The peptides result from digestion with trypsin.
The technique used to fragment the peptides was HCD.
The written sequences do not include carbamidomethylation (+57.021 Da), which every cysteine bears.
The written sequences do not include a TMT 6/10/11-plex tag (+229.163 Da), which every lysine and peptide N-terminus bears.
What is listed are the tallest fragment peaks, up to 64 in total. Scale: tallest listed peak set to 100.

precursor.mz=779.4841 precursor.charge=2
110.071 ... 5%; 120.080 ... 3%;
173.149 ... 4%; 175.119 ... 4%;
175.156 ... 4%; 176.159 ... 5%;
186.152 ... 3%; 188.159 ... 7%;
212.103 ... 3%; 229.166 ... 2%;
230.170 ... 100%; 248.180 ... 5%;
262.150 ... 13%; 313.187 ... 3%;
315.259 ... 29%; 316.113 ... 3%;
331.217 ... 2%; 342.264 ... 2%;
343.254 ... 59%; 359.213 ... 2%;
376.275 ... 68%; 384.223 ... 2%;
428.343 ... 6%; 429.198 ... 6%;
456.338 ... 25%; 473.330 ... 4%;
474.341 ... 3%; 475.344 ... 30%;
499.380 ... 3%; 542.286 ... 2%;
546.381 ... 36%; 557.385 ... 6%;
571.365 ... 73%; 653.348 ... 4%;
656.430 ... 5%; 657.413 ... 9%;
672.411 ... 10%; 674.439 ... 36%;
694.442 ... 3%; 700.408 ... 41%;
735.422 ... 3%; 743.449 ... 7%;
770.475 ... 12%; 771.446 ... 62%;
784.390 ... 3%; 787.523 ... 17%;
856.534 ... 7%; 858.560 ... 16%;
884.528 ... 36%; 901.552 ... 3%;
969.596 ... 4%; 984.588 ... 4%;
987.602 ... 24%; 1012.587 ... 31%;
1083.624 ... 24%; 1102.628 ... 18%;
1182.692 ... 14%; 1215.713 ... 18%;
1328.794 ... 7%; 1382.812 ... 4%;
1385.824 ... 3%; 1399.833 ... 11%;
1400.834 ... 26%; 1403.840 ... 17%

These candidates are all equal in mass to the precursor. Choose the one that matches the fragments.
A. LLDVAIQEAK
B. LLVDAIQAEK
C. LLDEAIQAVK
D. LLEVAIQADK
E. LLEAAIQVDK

Answer: C
Match counts for b and y ions: 8 for A, 6 for B, 18 for C, 6 for D and 7 for E.

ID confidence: 99%
Labelled peaks: 376.28 (y1), 475.34 (y2), 546.38 (y3), 674.44 (y4), 787.52 (y5), 858.56 (y6), 987.60 (y7), 1102.63 (y8), 1215.71 (y9), 343.25 (b1), 456.34 (b2), 571.37 (b3), 700.41 (b4), 771.45 (b5), 884.53 (b6), 1012.59 (b7), 1083.62 (b8), 1182.69 (b9), 656.43 (y4-H2O), 657.41 (y4-NH3), 969.60 (y7-H2O), 315.26 (a1), 428.34 (a2), 672.41 (a4), 743.45 (a5), 856.53 (a6), 984.59 (a7), 770.48 (precursor-H2O++), 313.19 (int(AIQ)), 316.11 (int(DEA)), 384.22 (int(AIQA)), 429.20 (int(LDEA)), 230.17 (intact tag)